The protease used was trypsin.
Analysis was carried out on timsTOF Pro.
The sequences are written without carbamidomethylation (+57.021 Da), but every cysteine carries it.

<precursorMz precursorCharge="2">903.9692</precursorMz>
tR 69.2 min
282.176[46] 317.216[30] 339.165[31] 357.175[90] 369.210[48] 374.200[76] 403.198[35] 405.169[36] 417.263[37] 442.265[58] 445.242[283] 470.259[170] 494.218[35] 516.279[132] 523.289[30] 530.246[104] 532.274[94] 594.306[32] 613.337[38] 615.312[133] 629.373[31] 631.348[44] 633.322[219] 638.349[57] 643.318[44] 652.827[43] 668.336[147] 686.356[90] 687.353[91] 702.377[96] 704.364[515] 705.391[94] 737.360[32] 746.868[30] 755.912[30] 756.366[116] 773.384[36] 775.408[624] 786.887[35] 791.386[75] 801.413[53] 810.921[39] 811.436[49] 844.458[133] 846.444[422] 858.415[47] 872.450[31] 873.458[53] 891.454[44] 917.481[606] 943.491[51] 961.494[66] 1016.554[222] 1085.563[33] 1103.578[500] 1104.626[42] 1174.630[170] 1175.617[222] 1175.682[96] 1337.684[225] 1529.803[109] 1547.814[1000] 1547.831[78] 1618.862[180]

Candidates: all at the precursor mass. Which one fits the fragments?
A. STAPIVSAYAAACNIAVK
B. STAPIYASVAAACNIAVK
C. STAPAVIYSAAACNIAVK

B

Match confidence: 99%
Peak assignments: 317.216 [y3], 775.408 [y7], 846.444 [y8], 917.481 [y9], 1016.554 [y10], 1174.630 [y12], 1337.684 [y13], 1547.831 [y15], 1618.862 [y16], 357.175 [b4], 470.259 [b5], 633.322 [b6], 704.364 [b7], 791.386 [b8], 961.494 [b10], 1103.578 [b12], 687.353 [y6-NH3], 1529.803 [y15-H2O], 801.413 [y16-NH3 2+], 339.165 [b4-H2O], 615.312 [b6-H2O], 686.356 [b7-H2O], 773.384 [b8-H2O], 872.450 [b9-H2O], 943.491 [b10-H2O], 1085.563 [b12-H2O], 442.265 [a5], 445.242 [internal-APIY], 532.274 [internal-PIYAS]